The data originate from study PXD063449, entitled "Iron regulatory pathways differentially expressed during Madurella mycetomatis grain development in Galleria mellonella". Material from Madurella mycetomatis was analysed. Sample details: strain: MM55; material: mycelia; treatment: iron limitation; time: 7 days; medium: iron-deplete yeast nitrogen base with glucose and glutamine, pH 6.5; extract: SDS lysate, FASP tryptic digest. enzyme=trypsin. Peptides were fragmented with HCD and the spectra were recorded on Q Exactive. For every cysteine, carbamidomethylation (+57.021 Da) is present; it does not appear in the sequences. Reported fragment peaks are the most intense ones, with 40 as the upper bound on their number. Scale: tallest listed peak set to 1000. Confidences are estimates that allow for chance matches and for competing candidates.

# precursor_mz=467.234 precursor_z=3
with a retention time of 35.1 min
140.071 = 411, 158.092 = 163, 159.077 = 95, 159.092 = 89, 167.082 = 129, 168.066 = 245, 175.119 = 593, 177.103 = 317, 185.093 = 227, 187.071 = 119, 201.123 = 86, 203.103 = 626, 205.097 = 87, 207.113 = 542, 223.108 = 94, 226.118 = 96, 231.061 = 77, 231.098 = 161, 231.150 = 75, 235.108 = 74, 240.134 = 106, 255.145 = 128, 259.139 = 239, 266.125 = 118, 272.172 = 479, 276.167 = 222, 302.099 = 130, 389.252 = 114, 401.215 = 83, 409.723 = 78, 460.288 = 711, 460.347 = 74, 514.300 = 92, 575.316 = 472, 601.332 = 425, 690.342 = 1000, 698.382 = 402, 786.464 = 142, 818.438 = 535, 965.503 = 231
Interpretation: TEGFFKDDALTR (confident, 99%)
Elemental formula: C62H94N16O21
Backbone bonds with an ion: 9 of 11
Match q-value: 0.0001
Protein match: Probable Xaa-Pro aminopeptidase P (MMYC01_202579, A0A175W534)
Location: 648-659
Taxon: Madurella mycetomatis
Neutral mass: 1398.680 Da
Ions assigned:
140.071 = 411 "unknown", 158.092 = 163 "y1-NH3", 159.077 = 95 "EG-CO internal", 159.092 = 89 "unknown", 167.082 = 129 "unknown", 168.066 = 245 "unknown", 175.119 = 593 "y1", 177.103 = 317 "GF-CO internal", 185.093 = 227 "unknown", 187.071 = 119 "EG internal", 201.123 = 86 "unknown", 203.103 = 626 "a2", 205.097 = 87 "GF internal", 207.113 = 542 "unknown", 223.108 = 94 "unknown", 226.118 = 96 "unknown", 231.061 = 77 "DD internal", 231.098 = 161 "b2", 231.150 = 75 "unknown", 235.108 = 74 "unknown", 240.134 = 106 "unknown", 255.145 = 128 "unknown", 259.139 = 239 "y2-NH3", 266.125 = 118 "unknown", 272.172 = 479 "unknown", 276.167 = 222 "y2", 302.099 = 130 "DDA internal", 389.252 = 114 "y3", 401.215 = 83 "unknown", 409.723 = 78 "y7++", 460.288 = 711 "y4", 460.347 = 74 "unknown", 514.300 = 92 "unknown", 575.316 = 472 "y5", 601.332 = 425 "unknown", 690.342 = 1000 "y6", 698.382 = 402 "unknown", 786.464 = 142 "unknown", 818.438 = 535 "y7", 965.503 = 231 "y8"